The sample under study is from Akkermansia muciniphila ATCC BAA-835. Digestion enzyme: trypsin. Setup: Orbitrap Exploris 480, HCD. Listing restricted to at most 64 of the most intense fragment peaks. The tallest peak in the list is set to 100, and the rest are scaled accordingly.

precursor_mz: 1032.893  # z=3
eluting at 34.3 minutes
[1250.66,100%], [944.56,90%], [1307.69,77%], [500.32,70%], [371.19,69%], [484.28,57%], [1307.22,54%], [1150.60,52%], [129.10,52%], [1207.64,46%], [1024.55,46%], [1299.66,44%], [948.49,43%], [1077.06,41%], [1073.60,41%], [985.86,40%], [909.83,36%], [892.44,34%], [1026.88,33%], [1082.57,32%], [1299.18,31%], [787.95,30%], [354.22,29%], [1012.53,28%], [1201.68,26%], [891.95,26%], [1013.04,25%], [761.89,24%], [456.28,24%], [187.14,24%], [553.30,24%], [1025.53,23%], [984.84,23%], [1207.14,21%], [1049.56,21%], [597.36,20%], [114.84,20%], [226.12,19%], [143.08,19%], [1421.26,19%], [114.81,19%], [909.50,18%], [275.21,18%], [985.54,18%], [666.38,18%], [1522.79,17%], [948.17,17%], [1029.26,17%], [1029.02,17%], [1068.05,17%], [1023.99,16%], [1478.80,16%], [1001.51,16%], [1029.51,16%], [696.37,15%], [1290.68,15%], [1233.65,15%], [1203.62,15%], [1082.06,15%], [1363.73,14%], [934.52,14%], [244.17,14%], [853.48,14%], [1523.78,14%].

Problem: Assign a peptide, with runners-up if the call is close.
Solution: AALDLLSLHDERGMPYLKEPLSFPQKK (prob. 0.99)

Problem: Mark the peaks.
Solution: 129.10 is y1-H2O; 143.08 is b2; 226.12 is int(PQ); 275.21 is y2; 354.22 is int(PQK); 371.19 is b4; 456.28 is a5; 484.28 is b5; 500.32 is y4; 597.36 is b6; 666.38 is b7-H2O; 696.37 is b13^2; 761.89 is b14^2; 787.95 is y13^2; 853.48 is y14^2; 891.95 is b16^2; 934.52 is b9; 944.56 is y8; 948.49 is b17^2; 985.54 is y25^3; 1012.53 is b18^2; 1024.55 is y17^2; 1026.88 is p-H2O^3; 1049.56 is b10; 1068.05 is b19-H2O^2; 1073.60 is y9; 1077.06 is b19^2; 1082.06 is y18^2; 1082.57 is y18^2 M+1; 1150.60 is y19^2; 1201.68 is y10; 1207.14 is y20^2; 1207.64 is y20^2 M+1; 1250.66 is y21^2; 1290.68 is b23-NH3^2; 1299.18 is b23^2; 1307.22 is y22^2; 1363.73 is y23^2; 1421.26 is y24^2; 1522.79 is b14